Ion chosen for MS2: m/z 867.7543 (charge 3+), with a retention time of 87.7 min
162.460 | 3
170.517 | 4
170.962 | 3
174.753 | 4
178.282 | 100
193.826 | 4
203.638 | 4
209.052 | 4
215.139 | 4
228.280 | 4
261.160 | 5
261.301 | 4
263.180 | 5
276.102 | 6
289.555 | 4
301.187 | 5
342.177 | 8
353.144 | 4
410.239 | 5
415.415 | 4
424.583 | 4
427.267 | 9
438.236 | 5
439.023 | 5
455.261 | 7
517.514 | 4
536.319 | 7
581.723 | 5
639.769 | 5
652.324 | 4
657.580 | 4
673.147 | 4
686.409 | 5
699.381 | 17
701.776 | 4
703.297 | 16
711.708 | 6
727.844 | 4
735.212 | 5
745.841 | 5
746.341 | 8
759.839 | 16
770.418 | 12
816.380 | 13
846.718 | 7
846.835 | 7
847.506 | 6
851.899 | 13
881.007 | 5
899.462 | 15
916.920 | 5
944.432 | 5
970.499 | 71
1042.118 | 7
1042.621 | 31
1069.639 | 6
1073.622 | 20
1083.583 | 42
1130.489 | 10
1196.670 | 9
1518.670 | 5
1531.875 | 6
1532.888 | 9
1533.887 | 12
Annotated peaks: 536.319: y4 | 652.324: b6 | 699.381: y5 | 703.297: b12++ | 759.839: b13++ | 770.418: y6 | 816.380: b14++ | 851.899: b15++ | 899.462: y7 | 944.432: b8 | 970.499: y8 | 1083.583: y9 | 1130.489: b10 | 1196.670: y10 | 1518.670: b13
Top candidate: MVHNGIEYADM[+15.9949]QLIAEAYTFLR, probability 90%
Modified residues: oxidation on M11; Bond coverage: 10 of 21; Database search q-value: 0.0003; Protein: 6-phosphogluconate dehydrogenase, NAD(+)-dependent, decarboxylating (gntZ, P12013); Position in protein: 182-203; Measured neutral mass: 2600.241 Da

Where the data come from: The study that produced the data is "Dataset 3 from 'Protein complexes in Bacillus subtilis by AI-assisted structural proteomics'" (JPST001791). The sample was taken from Bacillus subtilis subsp. subtilis str. 168. Proteins were subjected to digestion with trypsin. MS/MS acquired on Orbitrap Fusion Lumos.